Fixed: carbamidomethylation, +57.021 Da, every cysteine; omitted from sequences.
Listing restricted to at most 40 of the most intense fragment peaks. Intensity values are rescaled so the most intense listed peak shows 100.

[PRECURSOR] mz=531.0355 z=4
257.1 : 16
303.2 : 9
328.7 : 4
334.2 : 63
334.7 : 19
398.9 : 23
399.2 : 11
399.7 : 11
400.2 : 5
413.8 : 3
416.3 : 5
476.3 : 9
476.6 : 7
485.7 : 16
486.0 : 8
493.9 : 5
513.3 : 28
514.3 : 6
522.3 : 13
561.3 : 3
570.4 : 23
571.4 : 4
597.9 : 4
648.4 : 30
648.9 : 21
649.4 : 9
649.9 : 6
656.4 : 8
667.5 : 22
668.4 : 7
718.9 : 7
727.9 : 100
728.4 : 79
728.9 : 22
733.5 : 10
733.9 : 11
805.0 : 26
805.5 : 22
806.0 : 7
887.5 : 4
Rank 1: LGREAEGLDRPPYPGPLGAR, probability 0.90
Modifications: none
Molecular formula: C93H149N29O28
Precursor mass error: +0.1 ppm
Intensity explained: 59%
Bonds covered: 8 of 19
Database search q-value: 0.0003
Peak identities: 303.2 (y(3)); 416.3 (y(4)); 513.3 (y(5)); 257.1 (y(5)²⁺); 570.4 (y(6)); 667.5 (y(7)); 334.2 (y(7)²⁺); 648.4 (y(12)²⁺); 733.5 (y(14)²⁺); 656.4 (b(6)); 328.7 (b(6)²⁺); 413.8 (b(8)²⁺); 597.9 (b(11)²⁺); 727.9 (b(13)²⁺); 485.7 (b(13)³⁺); 805.0 (b(15)²⁺); 718.9 (b(13)-H2O²⁺); 399.2 (b(11)³⁺ or y(4)-NH3); 514.3 (y(5)+i); 571.4 (y(6)+i); 668.4 (y(7)+i)

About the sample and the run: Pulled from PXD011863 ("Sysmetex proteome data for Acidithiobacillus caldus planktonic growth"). The biological source of the sample is Acidithiobacillus caldus. Recorded for this sample: material: planktonic cells. For digestion, trypsin was used. MS/MS acquired on LTQ Orbitrap Elite. Fragments were measured at unit resolution, so match them within 0.5 m/z.